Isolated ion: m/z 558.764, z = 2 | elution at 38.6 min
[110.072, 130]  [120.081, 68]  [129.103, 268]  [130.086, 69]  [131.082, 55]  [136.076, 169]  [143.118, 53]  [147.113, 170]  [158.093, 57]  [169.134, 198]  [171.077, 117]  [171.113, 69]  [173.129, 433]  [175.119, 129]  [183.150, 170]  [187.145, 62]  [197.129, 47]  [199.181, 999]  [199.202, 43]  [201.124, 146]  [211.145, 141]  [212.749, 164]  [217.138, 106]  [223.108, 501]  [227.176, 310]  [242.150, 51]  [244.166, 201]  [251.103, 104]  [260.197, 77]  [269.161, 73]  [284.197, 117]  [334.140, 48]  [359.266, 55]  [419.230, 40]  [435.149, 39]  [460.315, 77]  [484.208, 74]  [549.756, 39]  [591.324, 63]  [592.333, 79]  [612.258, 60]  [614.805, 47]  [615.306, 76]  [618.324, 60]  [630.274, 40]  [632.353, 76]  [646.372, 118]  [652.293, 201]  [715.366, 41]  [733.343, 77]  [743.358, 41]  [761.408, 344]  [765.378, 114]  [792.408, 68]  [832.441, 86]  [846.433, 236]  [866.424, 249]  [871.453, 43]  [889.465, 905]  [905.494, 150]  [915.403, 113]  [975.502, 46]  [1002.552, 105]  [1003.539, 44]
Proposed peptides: {"SYTISW[+31.9898]EAK": "highly likely"}
Elemental formula: C50H73N11O18; Species: Danio rerio; Order not fixed by the main ion series: S1-Y2, S5-A8
Fragment ions:
y1-H2O+ 129.10
y1-NH3+ 130.09
Imm-Y 136.08
y1+ 147.11
y2-NH3+ 201.12
a2+ 223.11
b2+ 251.10
b3-H2O+ 334.14
parent-H2O++ 549.76
y5+ 652.29
y6+ 765.38
y7+ 866.42

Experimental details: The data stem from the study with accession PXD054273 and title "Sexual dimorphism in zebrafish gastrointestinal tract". In terms of species, the sample is from Danio rerio. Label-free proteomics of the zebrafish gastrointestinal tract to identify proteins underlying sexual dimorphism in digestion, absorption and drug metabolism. Sample conditions: material: gastrointestinal tract. The proteins had been digested by trypsin. Fragment spectra were generated by HCD and measured on Q Exactive HF.